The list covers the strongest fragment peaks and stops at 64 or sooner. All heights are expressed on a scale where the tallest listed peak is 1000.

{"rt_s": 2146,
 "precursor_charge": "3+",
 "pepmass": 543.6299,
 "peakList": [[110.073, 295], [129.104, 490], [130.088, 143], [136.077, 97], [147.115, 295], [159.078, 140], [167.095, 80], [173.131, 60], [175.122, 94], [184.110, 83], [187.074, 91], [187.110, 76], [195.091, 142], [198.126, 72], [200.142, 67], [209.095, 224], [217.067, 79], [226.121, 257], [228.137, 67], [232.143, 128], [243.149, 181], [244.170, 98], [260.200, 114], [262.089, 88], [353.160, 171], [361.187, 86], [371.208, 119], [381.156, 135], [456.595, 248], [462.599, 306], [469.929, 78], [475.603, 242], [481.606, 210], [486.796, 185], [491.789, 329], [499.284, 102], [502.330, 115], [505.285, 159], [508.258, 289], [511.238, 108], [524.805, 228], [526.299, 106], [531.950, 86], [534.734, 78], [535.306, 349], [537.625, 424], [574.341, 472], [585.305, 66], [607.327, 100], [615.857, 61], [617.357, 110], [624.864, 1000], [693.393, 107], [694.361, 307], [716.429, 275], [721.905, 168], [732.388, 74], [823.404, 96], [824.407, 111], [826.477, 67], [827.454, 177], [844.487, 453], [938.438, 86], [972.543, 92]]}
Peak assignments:
- y1 +R, 175.122
- y9++, 524.805
- y10++ +V, 574.341
- y11++ +T, 624.864
- y12++ +H, 693.393
- y12+++, 462.599
- y13++ +G, 721.905
- y13+++, 481.606
- y14+++ +A, 505.285
- b2 +DA, 187.074
- b4 +GH, 381.156
- y6-NH3, 732.388
- y11-H2O++, 615.857
- a2, 159.078
- a4, 353.160
- parent-H2O+++, 537.625
- Imm-H, 110.073
- Imm-Y, 136.077
Top candidate: DAGHTVSIVTGRPYR
ID confidence: fairly high, 90%
Modifications: none | Elemental formula: C70H113N23O22 | Calculated mass: 1627.8431 Da | Explained intensity: 37% | Cleavages seen: 7 of 14 | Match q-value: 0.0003 | Organism: Carnobacterium maltaromaticum | Measured neutral mass: 1627.868 Da | Residues the ladder does not order: S7-Y14
Probably co-isolated: NKQVDELLK, charge 2, m/z 543.82; its peaks: y1 147.115, b2 243.149, y2 260.200, b3 371.208, y4 502.330, b5 585.305, y5 617.357, y6 716.429, y7 844.487

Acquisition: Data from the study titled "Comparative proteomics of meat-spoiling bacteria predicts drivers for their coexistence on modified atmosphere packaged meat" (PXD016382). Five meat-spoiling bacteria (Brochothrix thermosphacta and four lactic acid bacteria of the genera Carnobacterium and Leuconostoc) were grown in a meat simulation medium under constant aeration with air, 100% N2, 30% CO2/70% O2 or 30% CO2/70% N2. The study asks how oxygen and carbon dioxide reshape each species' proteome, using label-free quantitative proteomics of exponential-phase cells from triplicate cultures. Sample conditions: material: bacterial cells; medium: meat simulation medium; time: exponential growth phase. Peptides were produced with trypsin as the protease. Instrument = Q Exactive HF-X; fragmentation = HCD.